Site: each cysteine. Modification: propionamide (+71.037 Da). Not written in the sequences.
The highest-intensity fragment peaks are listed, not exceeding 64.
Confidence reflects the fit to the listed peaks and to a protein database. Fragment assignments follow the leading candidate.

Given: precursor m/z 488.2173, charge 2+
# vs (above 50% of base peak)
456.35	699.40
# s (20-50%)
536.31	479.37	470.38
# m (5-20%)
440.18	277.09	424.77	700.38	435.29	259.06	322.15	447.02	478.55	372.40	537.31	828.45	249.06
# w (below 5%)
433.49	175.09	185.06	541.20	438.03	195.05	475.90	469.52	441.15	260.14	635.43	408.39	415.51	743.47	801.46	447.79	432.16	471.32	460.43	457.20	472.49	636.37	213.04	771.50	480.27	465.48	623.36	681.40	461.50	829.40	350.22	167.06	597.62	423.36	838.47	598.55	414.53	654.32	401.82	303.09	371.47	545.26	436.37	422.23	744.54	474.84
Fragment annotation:
y(1)	175.09
y(2)	322.15
y(3)	435.29
y(4)	536.31
y(5)	699.40
y(6)	828.45
b(2)	277.09
b(3)	440.18
b(4)	541.20
b(6)	801.46
b(2)-H2O	259.06
a(2)	249.06
parent-H2O^2	479.37
y(3) iso1	436.37
b(3) iso1	441.15
y(4) iso1	537.31
y(5) iso1	700.38
y(6) iso1	829.40
Peptide: M[Oxidation]EYTLM[Oxidation]R (firm)
Error: -0.1 ppm; Matched intensity: 51%; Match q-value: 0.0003; Protein match: Serine--tRNA ligase (serS1, Q18C97); Protein's organism: Clostridioides difficile; Precursor neutral mass: 974.420 Da

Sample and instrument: Taxonomy: Clostridioides difficile 630. Sample details: strain: 630Δerm; material: cells; extract: cytosolic protein fraction; medium: brain heart infusion (BHI) complex medium; time: late exponential phase; internal standard: 15N-labelled cells grown on 15N-CDCM. enzyme=trypsin. Acquisition details: instrument LTQ Orbitrap Velos, fragmentation CID. The fragment scans are low resolution (about ±0.5 m/z).